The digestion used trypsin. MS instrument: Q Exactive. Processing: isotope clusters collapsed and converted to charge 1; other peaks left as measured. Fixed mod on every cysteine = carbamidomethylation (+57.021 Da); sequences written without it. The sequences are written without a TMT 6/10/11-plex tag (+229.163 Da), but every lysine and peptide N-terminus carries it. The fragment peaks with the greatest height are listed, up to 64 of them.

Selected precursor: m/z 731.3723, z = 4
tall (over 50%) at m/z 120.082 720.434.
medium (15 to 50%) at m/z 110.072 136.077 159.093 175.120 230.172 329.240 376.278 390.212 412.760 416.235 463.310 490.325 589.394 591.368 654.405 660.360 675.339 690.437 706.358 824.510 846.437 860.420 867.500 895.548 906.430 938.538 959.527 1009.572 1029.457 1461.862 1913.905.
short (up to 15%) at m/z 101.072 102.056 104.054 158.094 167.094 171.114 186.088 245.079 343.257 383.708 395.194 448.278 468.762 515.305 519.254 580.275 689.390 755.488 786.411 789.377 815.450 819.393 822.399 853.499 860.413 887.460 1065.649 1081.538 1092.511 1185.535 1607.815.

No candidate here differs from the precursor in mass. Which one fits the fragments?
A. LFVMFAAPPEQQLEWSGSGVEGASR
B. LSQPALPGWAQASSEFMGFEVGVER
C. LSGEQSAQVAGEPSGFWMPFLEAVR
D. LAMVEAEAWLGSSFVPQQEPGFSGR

Answer: A
Matched fragment ions of the b and y series: 16 for A, 2 for B, 3 for C and 2 for D.

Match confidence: firm, 99%
Explained peaks: 101.072: immonium Q, 102.056: immonium E, 104.054: immonium M, 120.082: immonium F, 158.094: y1-NH3, 159.093: immonium W, 175.120: y1, 230.172: tag ion, 343.257: b1, 390.212: y4, 395.194: APPE internal, 490.325: b2, 519.254: y5, 580.275: PPEQQ internal, 589.394: b3, 675.339: y7, 720.434: b4, 819.393: y9, 860.413: y16²⁺, 867.500: b5, 906.430: y10, 938.538: b6, 1009.572: b7, 1092.511: y11, 1913.905: y18